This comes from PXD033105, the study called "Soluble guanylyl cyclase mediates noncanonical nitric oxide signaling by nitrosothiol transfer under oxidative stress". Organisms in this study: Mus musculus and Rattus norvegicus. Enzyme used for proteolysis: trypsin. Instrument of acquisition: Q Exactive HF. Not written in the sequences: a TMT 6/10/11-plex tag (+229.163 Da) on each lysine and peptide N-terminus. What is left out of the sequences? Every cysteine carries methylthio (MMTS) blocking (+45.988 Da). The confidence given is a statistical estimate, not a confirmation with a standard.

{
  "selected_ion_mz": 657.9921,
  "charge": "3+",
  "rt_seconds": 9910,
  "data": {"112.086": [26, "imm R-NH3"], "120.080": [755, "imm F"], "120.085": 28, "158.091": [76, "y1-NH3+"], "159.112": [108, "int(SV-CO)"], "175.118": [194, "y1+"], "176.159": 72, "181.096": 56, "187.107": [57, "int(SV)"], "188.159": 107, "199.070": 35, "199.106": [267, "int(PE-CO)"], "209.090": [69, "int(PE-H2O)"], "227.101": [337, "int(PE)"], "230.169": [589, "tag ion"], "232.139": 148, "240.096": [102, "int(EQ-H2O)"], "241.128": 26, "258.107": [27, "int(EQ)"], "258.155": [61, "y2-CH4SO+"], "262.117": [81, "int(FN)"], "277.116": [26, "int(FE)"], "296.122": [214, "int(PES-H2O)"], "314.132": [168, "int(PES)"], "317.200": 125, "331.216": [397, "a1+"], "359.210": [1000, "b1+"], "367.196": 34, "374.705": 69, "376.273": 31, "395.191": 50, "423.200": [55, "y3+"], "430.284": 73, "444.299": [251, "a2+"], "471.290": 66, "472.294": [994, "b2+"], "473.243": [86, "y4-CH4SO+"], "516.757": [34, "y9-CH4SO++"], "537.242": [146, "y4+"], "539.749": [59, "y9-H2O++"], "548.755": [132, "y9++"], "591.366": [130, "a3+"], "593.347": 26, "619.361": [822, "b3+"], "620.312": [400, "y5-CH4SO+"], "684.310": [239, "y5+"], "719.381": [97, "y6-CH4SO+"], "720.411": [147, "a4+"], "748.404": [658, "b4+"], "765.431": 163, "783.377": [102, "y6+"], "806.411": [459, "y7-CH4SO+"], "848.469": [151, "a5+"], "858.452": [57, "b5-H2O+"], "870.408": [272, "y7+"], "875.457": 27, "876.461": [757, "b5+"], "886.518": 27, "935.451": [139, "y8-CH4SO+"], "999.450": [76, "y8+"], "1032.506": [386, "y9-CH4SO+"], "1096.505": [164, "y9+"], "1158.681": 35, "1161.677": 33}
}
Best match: EIFEQPESVFNTM[Oxidation]R, secure, 99%
Formula: C84[13C]4H135N20[15N]O28S
Calculated mass: 1970.9611 Da
Precursor error: -3.3 ppm
Matched intensity: 90%
Bonds covered: 12 of 13
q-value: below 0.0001